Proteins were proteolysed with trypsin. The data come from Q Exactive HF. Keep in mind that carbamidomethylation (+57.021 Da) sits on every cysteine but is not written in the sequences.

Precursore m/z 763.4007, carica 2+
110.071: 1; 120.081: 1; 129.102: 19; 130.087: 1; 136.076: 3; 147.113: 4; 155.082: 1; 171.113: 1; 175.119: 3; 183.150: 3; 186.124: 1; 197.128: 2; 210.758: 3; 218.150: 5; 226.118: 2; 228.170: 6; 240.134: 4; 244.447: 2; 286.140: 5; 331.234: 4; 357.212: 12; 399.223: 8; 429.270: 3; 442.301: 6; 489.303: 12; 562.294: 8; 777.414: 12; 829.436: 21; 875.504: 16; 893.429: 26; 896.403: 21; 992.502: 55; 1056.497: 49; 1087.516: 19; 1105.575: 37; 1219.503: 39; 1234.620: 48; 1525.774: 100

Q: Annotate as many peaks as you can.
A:
y1 147.113
y2 218.150
y3 331.234
y5 489.303
y9 893.429
y10 1056.497
b2 228.170
b3 357.212
y1-H2O 129.102
y1-NH3 130.087
y9-CH4SO 829.436
y10-CH4SO 992.502
Imm-Y 136.076

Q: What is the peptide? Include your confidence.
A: VKELYGM(ox)AESALAK
Posterior probability: 0.99

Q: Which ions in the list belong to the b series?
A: b2 and b3.